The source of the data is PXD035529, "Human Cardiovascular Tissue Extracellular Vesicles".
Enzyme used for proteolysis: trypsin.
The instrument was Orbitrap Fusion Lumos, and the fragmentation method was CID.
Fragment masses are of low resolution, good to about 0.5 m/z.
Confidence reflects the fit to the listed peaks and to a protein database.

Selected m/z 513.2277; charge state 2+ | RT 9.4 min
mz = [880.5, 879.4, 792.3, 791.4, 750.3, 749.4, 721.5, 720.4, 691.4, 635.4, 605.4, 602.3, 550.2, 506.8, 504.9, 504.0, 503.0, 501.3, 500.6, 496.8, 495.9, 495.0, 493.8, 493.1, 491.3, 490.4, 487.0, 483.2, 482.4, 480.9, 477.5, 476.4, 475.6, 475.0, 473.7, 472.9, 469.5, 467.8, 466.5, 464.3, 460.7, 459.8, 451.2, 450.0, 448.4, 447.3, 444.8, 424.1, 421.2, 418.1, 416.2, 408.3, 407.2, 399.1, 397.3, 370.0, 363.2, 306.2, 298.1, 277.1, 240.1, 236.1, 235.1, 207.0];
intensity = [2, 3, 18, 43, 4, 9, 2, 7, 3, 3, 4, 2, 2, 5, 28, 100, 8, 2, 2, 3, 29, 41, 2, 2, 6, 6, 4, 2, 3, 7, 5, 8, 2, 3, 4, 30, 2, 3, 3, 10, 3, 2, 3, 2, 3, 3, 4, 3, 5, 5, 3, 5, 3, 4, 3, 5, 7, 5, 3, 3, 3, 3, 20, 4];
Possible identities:
1. AM[Dioxidation]ADELSEK, probability 0.90
Formula: C40H68N10O19S
Calculated monoisotopic mass: 1024.4383 Da
Error: +2.5 ppm
Share of listed intensity explained: 42%
Bonds covered: 6 of 8
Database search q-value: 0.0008
From protein: Caveolin-1 (CAV1, Q03135)
Location: 31-39
Protein's organism: Homo sapiens
Order not shown by the fragments: A1-M2, S7-E8
Ions assigned: 363.2 is y(3), 605.4 is y(5), 720.4 is y(6), 791.4 is y(7), 235.1 is b(2), 306.2 is b(3), 421.2 is b(4), 550.2 is b(5), 879.4 is b(8), 635.4 is a(6), 504.0 is precursor-H2O(2+), 721.5 is y(6) isotope, 792.3 is y(7) isotope, 880.5 is b(8) isotope